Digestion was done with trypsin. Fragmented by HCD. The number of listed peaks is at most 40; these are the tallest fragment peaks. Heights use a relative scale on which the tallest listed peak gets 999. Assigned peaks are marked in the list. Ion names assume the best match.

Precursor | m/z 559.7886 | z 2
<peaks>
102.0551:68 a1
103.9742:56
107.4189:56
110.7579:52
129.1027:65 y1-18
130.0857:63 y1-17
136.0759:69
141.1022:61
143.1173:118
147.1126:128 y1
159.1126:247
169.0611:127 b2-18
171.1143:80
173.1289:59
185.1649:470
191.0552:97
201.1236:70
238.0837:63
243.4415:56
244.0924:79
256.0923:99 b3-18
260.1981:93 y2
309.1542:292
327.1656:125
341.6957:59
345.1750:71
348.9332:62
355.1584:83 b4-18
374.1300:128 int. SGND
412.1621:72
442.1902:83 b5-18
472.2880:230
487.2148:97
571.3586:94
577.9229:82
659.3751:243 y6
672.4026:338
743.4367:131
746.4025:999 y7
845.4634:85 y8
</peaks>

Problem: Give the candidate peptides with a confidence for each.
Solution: {"EGSVSGNDILK": 0.99}

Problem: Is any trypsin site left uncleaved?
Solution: Missed cleavages: none.

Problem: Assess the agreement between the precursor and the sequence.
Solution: The expected m/z is 559.7880, making the error +1.0 ppm.

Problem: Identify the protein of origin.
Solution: Xanthine phosphoribosyltransferase (xpt, Q185K4), residues 11 to 21.

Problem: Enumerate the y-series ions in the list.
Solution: y1, y2, y6, y7 and y8.